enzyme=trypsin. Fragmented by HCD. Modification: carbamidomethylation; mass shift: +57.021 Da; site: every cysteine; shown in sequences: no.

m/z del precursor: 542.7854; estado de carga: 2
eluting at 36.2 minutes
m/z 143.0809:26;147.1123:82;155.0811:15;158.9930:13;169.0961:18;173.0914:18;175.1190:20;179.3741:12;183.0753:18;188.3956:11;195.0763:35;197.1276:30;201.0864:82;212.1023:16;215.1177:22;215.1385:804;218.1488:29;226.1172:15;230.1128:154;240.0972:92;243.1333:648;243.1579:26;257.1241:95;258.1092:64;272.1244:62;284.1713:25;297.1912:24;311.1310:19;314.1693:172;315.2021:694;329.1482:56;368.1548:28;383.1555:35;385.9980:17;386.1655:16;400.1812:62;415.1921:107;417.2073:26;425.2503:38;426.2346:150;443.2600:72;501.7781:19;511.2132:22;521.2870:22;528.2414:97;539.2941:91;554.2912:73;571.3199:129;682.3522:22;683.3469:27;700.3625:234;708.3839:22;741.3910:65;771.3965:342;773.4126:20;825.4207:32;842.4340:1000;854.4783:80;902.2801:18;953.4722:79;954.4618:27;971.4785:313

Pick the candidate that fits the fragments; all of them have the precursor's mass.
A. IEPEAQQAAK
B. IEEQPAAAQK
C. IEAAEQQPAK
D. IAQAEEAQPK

Choice C, IEAAEQQPAK.

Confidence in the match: secure, 99%
Annotated peaks: 143.08 internal AA, 147.11 y1, 169.10 internal PA, 173.09 internal EA-CO, 183.08 internal EA-H2O, 201.09 internal EA, 215.14 a2, 218.15 y2, 226.12 internal QP, 230.11 internal EQ-CO, 240.10 internal EQ-H2O, 243.13 b2, 257.12 internal QQ, 258.11 internal EQ, 272.12 internal EAA, 297.19 y3-H2O, 314.17 b3, 315.20 y3, 368.15 internal EQQ-H2O, 386.17 internal EQQ, 400.18 internal AAEQ, 425.25 y4-H2O, 426.23 y4-NH3, 443.26 y4, 554.29 y5-NH3, 571.32 y5, 682.35 y6-H2O, 700.36 y6, 771.40 y7, 842.43 y8, 953.47 y9-H2O, 971.48 y9